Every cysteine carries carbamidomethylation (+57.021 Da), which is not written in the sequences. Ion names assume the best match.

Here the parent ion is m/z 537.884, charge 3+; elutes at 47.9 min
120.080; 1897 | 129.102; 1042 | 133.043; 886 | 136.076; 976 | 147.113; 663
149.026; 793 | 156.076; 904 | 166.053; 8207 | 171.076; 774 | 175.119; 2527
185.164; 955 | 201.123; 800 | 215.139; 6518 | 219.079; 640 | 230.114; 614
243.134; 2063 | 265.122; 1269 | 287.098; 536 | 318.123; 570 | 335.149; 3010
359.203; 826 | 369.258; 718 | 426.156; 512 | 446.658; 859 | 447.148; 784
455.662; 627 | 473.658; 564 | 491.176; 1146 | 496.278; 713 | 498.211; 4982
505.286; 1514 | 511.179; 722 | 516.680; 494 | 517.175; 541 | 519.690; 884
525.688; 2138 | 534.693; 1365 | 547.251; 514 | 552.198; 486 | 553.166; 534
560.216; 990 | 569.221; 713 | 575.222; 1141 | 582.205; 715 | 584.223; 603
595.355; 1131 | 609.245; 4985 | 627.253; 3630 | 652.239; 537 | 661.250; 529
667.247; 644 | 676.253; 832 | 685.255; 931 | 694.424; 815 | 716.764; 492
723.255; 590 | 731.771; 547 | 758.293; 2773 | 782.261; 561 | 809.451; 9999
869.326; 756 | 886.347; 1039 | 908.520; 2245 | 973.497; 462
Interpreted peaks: 175.119 [y1+], 335.149 [y2+], 498.211 [y3+], 782.261 [y5+], 455.662 [y6++], 491.176 [y7++], 534.693 [y8++], 584.223 [y9++], 685.255 [y11++], 243.134 [b2+], 318.123 [y2-NH3+], 446.658 [y6-H2O++], 447.148 [y6-NH3++], 525.688 [y8-H2O++], 575.222 [y9-H2O++], 676.253 [y11-H2O++], 215.139 [a2+], 133.043 [imm(C(cam))], 136.076 [imm(Y)]
Rank 1: LESDVSAQMEYCR with an aluminium ion in place of three protons (+23.958 Da) (unlocalised)
Match confidence: very likely, 90%
Close rivals: none close
From protein: Fibrinogen beta chain (FGB, P02675)
Position in protein: 212-224
Species: Homo sapiens
Neutral mass: 1610.630 Da

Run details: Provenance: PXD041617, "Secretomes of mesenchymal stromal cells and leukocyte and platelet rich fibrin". Taxon: Homo sapiens. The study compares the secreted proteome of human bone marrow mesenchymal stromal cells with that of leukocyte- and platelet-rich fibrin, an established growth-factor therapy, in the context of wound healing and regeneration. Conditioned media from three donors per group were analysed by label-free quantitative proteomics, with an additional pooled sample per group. Conditions of this sample: material: L-PRF conditioned medium; extract: conditioned medium, 3 kDa ultrafiltration. Peptides were generated by digestion with trypsin. Spectra from LTQ Orbitrap Elite, fragmentation method HCD.